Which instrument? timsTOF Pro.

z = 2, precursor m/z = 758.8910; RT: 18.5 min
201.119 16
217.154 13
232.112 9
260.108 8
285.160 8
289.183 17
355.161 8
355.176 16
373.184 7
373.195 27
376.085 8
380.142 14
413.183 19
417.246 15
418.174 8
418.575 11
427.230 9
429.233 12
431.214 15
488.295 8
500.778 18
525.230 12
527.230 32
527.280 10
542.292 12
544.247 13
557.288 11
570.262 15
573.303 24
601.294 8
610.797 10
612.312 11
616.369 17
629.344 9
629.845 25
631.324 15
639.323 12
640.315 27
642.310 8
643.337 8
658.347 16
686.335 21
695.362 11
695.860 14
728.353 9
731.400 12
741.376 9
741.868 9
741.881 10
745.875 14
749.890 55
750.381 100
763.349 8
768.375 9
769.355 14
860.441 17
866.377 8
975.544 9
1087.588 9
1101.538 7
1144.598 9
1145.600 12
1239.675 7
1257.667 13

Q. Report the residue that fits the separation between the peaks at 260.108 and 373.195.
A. Here the gap is 113.087, a match for leucine or isoleucine (L/I) with its residue mass of 113.084.

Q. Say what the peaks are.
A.
289.183	y3
417.246	y4
616.369	y6
731.400	y7
860.441	y8
1087.588	y10
1144.598	y11
1257.667	y12
629.344	y12^2
260.108	b2
373.195	b3
544.247	b5
201.119	y2-17
1239.675	y12-18
355.176	b3-18
413.183	b4-17
527.230	b5-17
639.323	b6-18
640.315	b6-17
768.375	b7-18
769.355	b7-17
232.112	a2
749.890	prec-18^2
750.381	prec-17^2
1145.600	y11 isotope

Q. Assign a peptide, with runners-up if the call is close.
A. QMIGNIEDKAQAAK
Confidence: confident

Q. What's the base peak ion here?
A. It is prec-17^2 at m/z 750.381: the whole peptide after loss of ammonia.

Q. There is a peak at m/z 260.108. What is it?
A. For m/z 260.108, the assignment is b2: the first 2 residues (QM), charge 1+.